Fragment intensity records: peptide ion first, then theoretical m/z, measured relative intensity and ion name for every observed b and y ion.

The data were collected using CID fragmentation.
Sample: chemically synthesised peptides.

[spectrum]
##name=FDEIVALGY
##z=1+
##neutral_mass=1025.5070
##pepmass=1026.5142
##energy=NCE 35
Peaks
392.145 → 20 <b(3)>,
505.229 → 50 <b(4)>,
522.292 → 40 <y(5)>,
604.298 → 90 <b(5)>,
675.335 → 290 <b(6)>,
764.419 → 20 <y(7)>,
788.419 → 999 <b(7)>,
845.440 → 749 <b(8)>

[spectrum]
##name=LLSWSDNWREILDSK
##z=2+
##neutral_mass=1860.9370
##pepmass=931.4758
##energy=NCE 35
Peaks
314.207 → 20 <b(3)>,
349.172 → 80 <y(3)>,
462.256 → 100 <y(4)>,
500.287 → 10 <b(4)>,
575.340 → 60 <y(5)>,
580.807 → 30 <y(9)^2>,
587.319 → 20 <b(5)>,
638.320 → 20 <y(10)^2>,
644.309 → 100 <b(10)^2>,
681.836 → 60 <y(11)^2>,
700.852 → 30 <b(11)^2>,
702.346 → 110 <b(6)>,
704.383 → 60 <y(6)>,
757.394 → 140 <b(12)^2>,
774.876 → 170 <y(12)^2>,
814.907 → 50 <b(13)^2>,
816.389 → 60 <b(7)>,
818.392 → 519 <y(13)^2>,
858.423 → 80 <b(14)^2>,
860.484 → 110 <y(7)>,
874.934 → 100 <y(14)^2>,
1002.468 → 20 <b(8)>,
1046.563 → 70 <y(8)>,
1158.569 → 90 <b(9)>,
1160.606 → 509 <y(9)>,
1275.633 → 110 <y(10)>,
1287.612 → 190 <b(10)>,
1362.665 → 190 <y(11)>,
1400.696 → 270 <b(11)>,
1513.780 → 280 <b(12)>,
1548.744 → 40 <y(12)>,
1628.807 → 999 <b(13)>,
1635.776 → 90 <y(13)>,
1715.839 → 80 <b(14)>

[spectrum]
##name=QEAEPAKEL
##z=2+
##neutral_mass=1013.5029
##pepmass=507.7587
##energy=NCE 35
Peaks
258.108 → 49 <b(2)>,
261.145 → 24 <y(2)>,
343.690 → 24 <y(6)^2>,
389.239 → 73 <y(3)>,
442.211 → 122 <b(8)^2>,
443.729 → 24 <y(8)^2>,
458.188 → 268 <b(4)>,
460.277 → 24 <y(4)>,
557.329 → 999 <y(5)>,
626.278 → 24 <b(6)>,
686.372 → 73 <y(6)>,
754.373 → 49 <b(7)>,
757.409 → 122 <y(7)>

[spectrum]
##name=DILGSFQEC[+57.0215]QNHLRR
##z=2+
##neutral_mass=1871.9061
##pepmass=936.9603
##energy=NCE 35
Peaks
492.251 → 40 <y(7)^2>,
581.363 → 20 <y(4)>,
633.324 → 10 <b(6)>,
694.336 → 10 <y(10)^2>,
737.852 → 20 <y(11)^2>,
766.363 → 50 <y(12)^2>,
822.905 → 30 <y(13)^2>,
823.465 → 30 <y(6)>,
849.904 → 40 <b(14)^2>,
879.447 → 999 <y(14)^2>,
890.425 → 20 <b(8)>,
983.495 → 60 <y(7)>,
1429.616 → 10 <b(12)>,
1542.701 → 10 <b(13)>,
1698.802 → 70 <b(14)>